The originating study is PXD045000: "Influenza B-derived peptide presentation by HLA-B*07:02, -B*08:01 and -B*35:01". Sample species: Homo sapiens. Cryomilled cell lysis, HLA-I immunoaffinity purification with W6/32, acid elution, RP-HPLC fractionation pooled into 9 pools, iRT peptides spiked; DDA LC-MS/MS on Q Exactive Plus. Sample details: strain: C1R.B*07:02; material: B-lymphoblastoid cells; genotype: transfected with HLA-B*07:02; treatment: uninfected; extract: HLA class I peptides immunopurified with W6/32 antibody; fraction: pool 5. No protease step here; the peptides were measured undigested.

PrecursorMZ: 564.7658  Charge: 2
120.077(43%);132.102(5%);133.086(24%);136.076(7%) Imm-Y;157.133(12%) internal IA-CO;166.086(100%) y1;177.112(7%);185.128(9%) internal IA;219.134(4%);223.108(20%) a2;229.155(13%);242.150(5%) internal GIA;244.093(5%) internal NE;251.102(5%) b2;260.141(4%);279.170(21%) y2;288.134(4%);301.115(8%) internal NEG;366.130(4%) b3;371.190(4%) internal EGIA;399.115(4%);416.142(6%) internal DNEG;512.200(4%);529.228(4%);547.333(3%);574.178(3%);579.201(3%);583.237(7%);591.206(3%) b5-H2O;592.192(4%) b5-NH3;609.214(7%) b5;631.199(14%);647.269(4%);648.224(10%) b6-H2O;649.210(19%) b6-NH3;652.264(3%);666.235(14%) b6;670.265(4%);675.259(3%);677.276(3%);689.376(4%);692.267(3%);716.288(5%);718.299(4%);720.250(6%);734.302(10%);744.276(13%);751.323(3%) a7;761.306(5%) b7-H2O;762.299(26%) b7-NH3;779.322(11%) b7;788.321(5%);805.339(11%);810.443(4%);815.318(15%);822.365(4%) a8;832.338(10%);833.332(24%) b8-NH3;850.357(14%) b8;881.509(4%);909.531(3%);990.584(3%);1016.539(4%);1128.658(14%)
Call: SYDNEGIAIF
Posterior probability: 99%
Other possibilities: none close
Precursor error: +3.1 ppm
Intensity explained: 56%
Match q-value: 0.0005
From protein: Dolichyl-diphosphooligosaccharide--protein glycosyltransferase subunit STT3A (STT3A, P46977)
Residues: 165-174
Organism: Homo sapiens
Order taken from the database: S1-Y2, N4-E5